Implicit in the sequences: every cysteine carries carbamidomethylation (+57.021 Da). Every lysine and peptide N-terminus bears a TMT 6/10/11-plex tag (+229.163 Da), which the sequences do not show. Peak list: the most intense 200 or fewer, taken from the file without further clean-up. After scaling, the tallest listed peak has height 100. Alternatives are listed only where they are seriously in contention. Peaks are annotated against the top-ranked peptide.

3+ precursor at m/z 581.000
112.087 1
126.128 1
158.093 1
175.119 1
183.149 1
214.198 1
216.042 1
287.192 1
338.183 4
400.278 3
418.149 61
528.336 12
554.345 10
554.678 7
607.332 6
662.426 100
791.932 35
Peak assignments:
Imm-R-17	112.087
reporter	126.128
y1-17	158.093
y1	175.119
Imm-Y(ph)	216.042
b1	287.192
b2	400.278
y2	418.149
b3	528.336
y7^2+	607.332
b8^2+	662.426
Ranked matches:
#1 GLQPLKLDY(ph)R (0.90)
Mods: phosphorylation on Y9; Bond coverage: 5 of 9; From protein: Protein scribble homolog (SCRIB, Q14160); Location: 1260-1269; Protein's organism: Homo sapiens; Order not fixed by the main ion series: P4-D8

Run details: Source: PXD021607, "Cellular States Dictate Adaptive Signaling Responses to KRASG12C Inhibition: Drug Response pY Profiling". organism=Homo sapiens. The sample: material: KRAS G12C lung cancer cell lines; genotype: KRAS G12C; extract: phosphotyrosine peptide enrichment (anti-pY-1000 and IMAC). Proteins were cut into peptides with trypsin. Spectrometer: Q Exactive.